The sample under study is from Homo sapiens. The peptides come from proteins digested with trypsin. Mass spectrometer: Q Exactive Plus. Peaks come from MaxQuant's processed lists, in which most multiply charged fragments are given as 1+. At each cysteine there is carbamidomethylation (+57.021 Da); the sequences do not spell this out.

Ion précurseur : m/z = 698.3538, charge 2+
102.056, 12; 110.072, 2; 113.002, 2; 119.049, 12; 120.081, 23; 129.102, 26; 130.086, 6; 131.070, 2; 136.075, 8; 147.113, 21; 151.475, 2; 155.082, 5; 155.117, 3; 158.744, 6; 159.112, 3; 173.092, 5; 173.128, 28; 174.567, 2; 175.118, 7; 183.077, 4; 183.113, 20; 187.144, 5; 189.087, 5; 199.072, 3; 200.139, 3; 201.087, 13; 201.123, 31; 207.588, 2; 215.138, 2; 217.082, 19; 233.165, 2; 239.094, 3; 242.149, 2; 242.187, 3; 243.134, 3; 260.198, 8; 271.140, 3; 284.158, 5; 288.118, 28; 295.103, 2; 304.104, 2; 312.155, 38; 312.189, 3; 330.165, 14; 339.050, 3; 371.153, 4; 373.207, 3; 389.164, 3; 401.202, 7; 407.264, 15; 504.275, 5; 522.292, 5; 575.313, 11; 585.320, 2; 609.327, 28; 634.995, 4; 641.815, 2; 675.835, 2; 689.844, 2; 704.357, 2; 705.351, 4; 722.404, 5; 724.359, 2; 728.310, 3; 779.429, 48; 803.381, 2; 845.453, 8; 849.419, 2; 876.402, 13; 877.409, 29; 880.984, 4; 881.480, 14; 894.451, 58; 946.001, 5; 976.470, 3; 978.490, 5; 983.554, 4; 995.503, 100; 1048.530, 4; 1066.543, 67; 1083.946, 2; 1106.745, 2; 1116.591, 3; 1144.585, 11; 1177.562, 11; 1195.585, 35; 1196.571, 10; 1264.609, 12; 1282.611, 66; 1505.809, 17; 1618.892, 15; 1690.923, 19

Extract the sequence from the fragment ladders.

The 2+ precursor ion, m/z 698.3538, has neutral mass 1394.693 Da.

The y series goes from the C-terminus, and its starting value is water plus a proton (19.018):
y1 147.113: +128.095 = K
y2 260.198: +113.085 = L/I
y3 407.264: +147.066 = F
y4 522.292: +115.028 = D
y5 609.327: +87.035 = S
y6 722.404: +113.077 = L/I
y7 779.429: +57.025 = G
y8 894.451: +115.022 = D
y9 995.503: +101.052 = T
y10 1066.543: +71.040 = A
y11 1195.585: +129.042 = E
y12 1282.611: +87.026 = S
Interval from the last y ion to the full peptide (MH+): 113.09 = L/I

The b-ion series, read from the N-terminus, with a start of 1.007 (one proton):
b2 201.123: +200.116 = a gap, perhaps L/I + S, or T + V
b3 330.165: +129.042 = E
b4 401.202: +71.037 = A

The peptide comes out as ISEATDGLSDFLK, calculated mass 1394.693 Da. Caveat: nothing in these steps tells L from I.

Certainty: 0.99
Interpreted peaks: 102.06 E immonium, 120.08 F immonium, 129.10 y1-H2O, 130.09 y1-NH3, 147.11 y1, 155.08 AT-H2O internal, 173.09 AT internal, 173.13 a2, 183.08 EA-H2O internal, 183.11 b2-H2O, 189.09 SE-CO internal, 199.07 SE-H2O internal, 201.09 EA internal, 201.12 b2, 217.08 SE internal, 242.19 y2-H2O, 260.20 y2, 288.12 SEA internal, 312.16 b3-H2O, 330.17 b3, 373.21 a4, 389.16 SEAT internal, 401.20 b4, 407.26 y3, 504.28 y4-H2O, 522.29 y4, 609.33 y5, 641.82 y12 2+, 689.84 precursor-NH3 2+, 722.40 y6, 779.43 y7, 894.45 y8, 978.49 y9-NH3, 995.50 y9, 1048.53 y10-H2O, 1066.54 y10, 1177.56 y11-H2O, 1195.59 y11, 1264.61 y12-H2O, 1282.61 y12